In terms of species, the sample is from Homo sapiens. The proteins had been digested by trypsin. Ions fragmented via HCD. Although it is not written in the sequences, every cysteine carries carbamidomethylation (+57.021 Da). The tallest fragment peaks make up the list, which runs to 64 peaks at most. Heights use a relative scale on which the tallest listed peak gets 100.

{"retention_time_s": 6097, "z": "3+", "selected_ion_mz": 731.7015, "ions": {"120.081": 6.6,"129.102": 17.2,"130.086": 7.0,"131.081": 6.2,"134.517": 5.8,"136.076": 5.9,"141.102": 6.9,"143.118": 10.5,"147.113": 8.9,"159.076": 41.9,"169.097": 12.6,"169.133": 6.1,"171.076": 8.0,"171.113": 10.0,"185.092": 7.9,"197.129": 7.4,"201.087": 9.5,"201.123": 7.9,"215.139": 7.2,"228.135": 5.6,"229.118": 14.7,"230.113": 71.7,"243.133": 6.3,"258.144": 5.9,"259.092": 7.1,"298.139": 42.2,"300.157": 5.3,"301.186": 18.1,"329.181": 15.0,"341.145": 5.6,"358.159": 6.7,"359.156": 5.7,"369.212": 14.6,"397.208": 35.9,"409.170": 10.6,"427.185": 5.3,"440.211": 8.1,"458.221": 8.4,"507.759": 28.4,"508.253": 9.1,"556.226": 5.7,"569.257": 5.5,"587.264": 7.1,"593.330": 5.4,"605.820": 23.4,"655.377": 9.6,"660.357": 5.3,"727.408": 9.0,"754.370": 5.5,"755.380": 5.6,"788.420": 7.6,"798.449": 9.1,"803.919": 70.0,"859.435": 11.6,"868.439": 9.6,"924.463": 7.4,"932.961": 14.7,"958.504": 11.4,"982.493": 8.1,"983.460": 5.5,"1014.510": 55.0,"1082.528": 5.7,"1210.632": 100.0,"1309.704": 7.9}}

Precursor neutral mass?
(m/z − 1.00728) × 3 = 2192.083 Da.

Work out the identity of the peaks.
147.113 y1, 131.081 y2++, 660.357 y5, 788.420 y6, 1014.510 y8, 507.759 y8++, 1210.632 y10, 605.820 y10++, 1309.704 y11, 803.919 y14++, 868.439 y15++, 932.961 y16++, 982.493 y17++, 159.076 b2, 230.113 b3, 329.181 b4, 458.221 b5, 587.264 b6, 983.460 b10, 129.102 y1-H2O, 130.086 y1-NH3, 859.435 y15-H2O++, 440.211 b5-H2O, 569.257 b6-H2O, 301.186 a4, 141.102 internal-PA-CO, 143.118 internal-AV-CO, 169.097 internal-PA, 169.133 internal-VP-CO, 171.113 internal-AV, 197.129 internal-VP, 201.087 internal-AE, 201.123 internal-VE-CO, 228.135 internal-GAV, 229.118 internal-VE, 259.092 internal-EE, 298.139 internal-EPA, 300.157 internal-AVE, 358.159 internal-VEE, 397.208 internal-PAEV, 427.185 internal-EEPA, 593.330 internal-PAEVPV

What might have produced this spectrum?
1. TGAVEEPAEVPVPEQGWRNK: near certain